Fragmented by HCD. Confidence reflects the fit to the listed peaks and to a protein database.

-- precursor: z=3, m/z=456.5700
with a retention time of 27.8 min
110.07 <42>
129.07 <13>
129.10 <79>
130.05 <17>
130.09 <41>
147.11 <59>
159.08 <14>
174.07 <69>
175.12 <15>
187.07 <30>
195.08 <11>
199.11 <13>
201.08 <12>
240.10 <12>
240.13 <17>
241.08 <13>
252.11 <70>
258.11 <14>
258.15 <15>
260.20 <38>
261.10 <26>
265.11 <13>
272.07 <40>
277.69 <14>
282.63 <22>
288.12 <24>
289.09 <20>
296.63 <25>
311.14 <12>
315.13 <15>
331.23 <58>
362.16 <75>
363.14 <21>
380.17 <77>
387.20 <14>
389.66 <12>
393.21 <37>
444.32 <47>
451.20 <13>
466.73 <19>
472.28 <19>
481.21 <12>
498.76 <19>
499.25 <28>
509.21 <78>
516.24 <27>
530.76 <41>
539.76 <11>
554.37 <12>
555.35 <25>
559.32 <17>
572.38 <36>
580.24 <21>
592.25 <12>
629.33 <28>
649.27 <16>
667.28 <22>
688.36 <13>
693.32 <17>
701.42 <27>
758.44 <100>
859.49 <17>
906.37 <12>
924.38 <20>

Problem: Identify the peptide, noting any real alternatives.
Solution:
- HNQETGEQIAIK, very high

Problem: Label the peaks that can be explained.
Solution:
147.11 → y1
260.20 → y2
331.23 → y3
444.32 → y4
572.38 → y5
701.42 → y6
758.44 → y7
859.49 → y8
252.11 → b2
380.17 → b3
509.21 → b4
667.28 → b6
924.38 → b8
129.10 → y1-H2O
130.09 → y1-NH3
555.35 → y5-NH3
362.16 → b3-H2O
363.14 → b3-NH3
592.25 → b5-H2O
296.63 → b5-H2O^2
649.27 → b6-H2O
389.66 → b7-H2O^2
906.37 → b8-H2O
481.21 → a4
159.08 → int. TG
187.07 → int. GE
240.10 → int. QE-H2O
258.11 → int. QE
315.13 → int. GEQ
110.07 → Imm-H

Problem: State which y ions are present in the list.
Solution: y1, y2, y3, y4, y5, y6, y7 and y8.

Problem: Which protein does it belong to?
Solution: Inhibitor of nuclear factor kappa-B kinase subunit beta (IKBKB, O14920), residues 33 to 44.

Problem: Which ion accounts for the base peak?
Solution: The signal at m/z 758.44 corresponds to y7, namely the last 7 residues (GEQIAIK), charge 1+.